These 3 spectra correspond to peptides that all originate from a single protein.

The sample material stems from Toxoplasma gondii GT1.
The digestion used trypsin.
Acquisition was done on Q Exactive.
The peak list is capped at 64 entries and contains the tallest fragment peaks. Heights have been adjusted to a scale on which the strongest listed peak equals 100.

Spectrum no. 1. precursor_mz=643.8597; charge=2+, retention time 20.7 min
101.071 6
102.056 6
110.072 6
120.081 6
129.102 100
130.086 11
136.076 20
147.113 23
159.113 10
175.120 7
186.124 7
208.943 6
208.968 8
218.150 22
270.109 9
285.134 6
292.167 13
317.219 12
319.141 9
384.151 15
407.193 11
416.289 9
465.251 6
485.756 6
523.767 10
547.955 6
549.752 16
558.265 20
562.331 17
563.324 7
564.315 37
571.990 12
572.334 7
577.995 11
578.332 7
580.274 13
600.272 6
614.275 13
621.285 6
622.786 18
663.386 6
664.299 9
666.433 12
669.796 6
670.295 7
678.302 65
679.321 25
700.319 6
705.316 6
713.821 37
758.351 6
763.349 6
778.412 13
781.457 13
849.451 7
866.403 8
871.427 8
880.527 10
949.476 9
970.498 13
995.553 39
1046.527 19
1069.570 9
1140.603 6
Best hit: YKDVDHLVVAK
Certainty: 0.99
Peaks accounted for:
imm H	110.072
y1-H2O+	129.102
y1-NH3+	130.086
imm Y	136.076
y1+	147.113
y2+	218.150
b2+	292.167
y3+	317.219
b3+	407.193
y4+	416.289
b8++	485.756
y10++	562.331
b5+	621.285
y6+	666.433
b6+	758.351
y7+	781.457
b7+	871.427
y8+	880.527
b8+	970.498
y9+	995.553
b9+	1069.570
b10+	1140.603

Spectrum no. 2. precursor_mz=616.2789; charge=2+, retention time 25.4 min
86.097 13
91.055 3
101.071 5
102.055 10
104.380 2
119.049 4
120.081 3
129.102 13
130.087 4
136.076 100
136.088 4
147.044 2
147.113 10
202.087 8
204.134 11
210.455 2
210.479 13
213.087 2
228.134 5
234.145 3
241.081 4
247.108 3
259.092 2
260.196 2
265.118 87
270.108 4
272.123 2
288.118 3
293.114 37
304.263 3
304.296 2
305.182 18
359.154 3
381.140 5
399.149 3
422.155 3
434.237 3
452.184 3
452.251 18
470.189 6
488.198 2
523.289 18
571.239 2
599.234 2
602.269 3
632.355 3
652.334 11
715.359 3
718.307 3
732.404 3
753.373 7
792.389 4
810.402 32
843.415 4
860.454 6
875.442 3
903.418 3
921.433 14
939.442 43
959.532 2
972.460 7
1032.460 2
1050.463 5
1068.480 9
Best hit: YEEGTEAFTGK
Certainty: 0.99
Peaks accounted for:
imm E	102.055
imm F	120.081
y1-H2O+	129.102
y1-NH3+	130.087
imm Y	136.076
y1+	147.113
y2+	204.134
internal EE-H2O	241.081
internal EE	259.092
a2+	265.118
internal EGT-H2O	270.108
internal EGT	288.118
b2+	293.114
y3+	305.182
internal GTEA	359.154
b3+	422.155
y4-H2O+	434.237
y4+	452.251
y5+	523.289
y6+	652.334
y7+	753.373
y8-H2O+	792.389
y8+	810.402
y9-H2O+	921.433
y9+	939.442
y10-H2O+	1050.463
y10+	1068.480

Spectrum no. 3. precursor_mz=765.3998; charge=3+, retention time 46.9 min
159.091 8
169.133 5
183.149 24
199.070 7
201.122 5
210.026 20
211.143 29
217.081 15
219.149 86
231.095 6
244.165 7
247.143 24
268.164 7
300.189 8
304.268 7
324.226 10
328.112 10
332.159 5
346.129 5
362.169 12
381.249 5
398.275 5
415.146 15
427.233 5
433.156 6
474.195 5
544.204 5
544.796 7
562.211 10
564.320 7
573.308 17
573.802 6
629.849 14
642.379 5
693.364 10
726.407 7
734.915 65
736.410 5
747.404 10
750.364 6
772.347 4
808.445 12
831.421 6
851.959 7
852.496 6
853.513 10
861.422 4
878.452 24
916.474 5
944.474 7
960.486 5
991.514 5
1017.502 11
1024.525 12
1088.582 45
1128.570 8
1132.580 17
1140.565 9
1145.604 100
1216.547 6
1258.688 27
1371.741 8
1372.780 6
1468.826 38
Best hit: FVDTESFPLLGPINAENFRK
Certainty: 0.99
Peaks accounted for:
internal PL-CO	183.149
internal DT-H2O	199.070
internal PL	211.143
internal DT	217.081
a2+	219.149
internal TE	231.095
b2+	247.143
internal LGP	268.164
internal PLL	324.226
internal SFP	332.159
b3+	362.169
internal PLLG	381.249
internal DTES	433.156
y9++	544.796
y4+	564.320
y10++	573.308
y11++	629.849
y5+	693.364
y13-NH3++	726.407
y13++	734.915
y14++	808.445
y15++	851.959
y7-NH3+	861.422
y7+	878.452
y16++	916.474
y8+	991.514
y18++	1024.525
y9+	1088.582
y10-NH3+	1128.570
y10+	1145.604
y11+	1258.688
y13+	1468.826

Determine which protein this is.
Protein disulfide-isomerase (TGGT1_211680, A0A125YQI9).

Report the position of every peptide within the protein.
YEEGTEAFTGK (200-210), FVDTESFPLLGPINAENFRK (218-237), YKDVDHLVVAK (397-407).

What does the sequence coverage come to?
The coverage comes to 42 of 471 residues, or 9%.